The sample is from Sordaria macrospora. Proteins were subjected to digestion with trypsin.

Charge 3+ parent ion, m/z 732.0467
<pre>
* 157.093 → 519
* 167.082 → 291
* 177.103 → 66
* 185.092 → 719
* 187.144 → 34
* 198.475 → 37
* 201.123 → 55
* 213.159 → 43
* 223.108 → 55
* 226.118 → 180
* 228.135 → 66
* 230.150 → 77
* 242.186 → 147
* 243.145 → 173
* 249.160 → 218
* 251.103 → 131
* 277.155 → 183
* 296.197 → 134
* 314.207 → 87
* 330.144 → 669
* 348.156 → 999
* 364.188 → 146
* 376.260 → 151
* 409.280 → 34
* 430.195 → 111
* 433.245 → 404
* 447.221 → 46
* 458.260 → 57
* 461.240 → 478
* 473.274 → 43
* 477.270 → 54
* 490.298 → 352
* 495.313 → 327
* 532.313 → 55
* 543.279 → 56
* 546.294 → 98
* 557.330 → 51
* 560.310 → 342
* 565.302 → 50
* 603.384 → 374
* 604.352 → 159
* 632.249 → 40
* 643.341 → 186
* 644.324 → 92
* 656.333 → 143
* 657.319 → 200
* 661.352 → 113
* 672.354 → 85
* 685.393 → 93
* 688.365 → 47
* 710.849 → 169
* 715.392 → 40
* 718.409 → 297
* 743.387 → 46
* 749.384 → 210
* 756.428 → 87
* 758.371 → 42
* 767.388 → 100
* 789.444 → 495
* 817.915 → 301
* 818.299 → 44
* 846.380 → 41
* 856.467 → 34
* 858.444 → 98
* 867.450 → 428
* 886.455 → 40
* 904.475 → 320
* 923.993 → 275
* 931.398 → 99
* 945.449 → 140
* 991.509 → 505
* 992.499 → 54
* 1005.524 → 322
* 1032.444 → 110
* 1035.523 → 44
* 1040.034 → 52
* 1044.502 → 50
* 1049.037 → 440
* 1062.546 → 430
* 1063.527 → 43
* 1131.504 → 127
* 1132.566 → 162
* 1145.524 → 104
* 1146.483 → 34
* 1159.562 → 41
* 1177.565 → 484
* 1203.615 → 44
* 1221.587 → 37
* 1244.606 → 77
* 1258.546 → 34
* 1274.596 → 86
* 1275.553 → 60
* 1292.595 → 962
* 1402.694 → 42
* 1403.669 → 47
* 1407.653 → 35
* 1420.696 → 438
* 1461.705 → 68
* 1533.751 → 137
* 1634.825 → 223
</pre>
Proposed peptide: PSYIVTLKDDASDADINKTK
Confidence: confident
Alternative assignments: none
Modified residues: none
Molecular formula: C95H156N24O35
Precursor mass error: +0.8 ppm
Explained intensity: 76%
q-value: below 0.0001
Order not shown by the fragments: K18-K20
Peaks accounted for: 167.08 b2-H2O | 185.09 b2 | 201.12 int(VT) | 213.16 int(IV) | 223.11 int(SY-CO) | 228.14 int(IN) | 230.15 y2-H2O | 242.19 int(LK) | 243.15 int(NK) | 249.16 int(YI-CO) | 251.10 int(SY) | 277.16 int(YI) | 296.20 int(IVT-H2O) | 314.21 int(IVT) | 330.14 b3-H2O | 348.16 b3 | 364.19 int(SYI) | 376.26 y3 | 430.20 int(KDDA) | 433.25 a4 | 458.26 int(TLKD) | 461.24 b4 | 473.27 y4-NH3 | 477.27 int(YIVT) | 490.30 y4 | 532.31 a5 | 560.31 b5 | 603.38 y5 | 643.34 b6-H2O | 661.35 b6 | 710.85 y13²⁺ | 718.41 y6 | 756.43 b7-H2O | 767.39 y14²⁺ | 789.44 y7 | 817.92 y15²⁺ | 858.44 y16-H2O²⁺ | 867.45 y16²⁺ | 886.46 y8-H2O | 904.48 y8 | 923.99 y17²⁺ | 991.51 y9 | 1005.52 y18²⁺ | 1040.03 y19-H2O²⁺ | 1049.04 y19²⁺ | 1062.55 y10 | 1159.56 y11-H2O | 1177.57 y11 | 1203.62 b11 | 1274.60 y12-H2O | 1292.60 y12 | 1402.69 y13-H2O | 1403.67 y13-NH3 | 1420.70 y13 | 1634.83 y15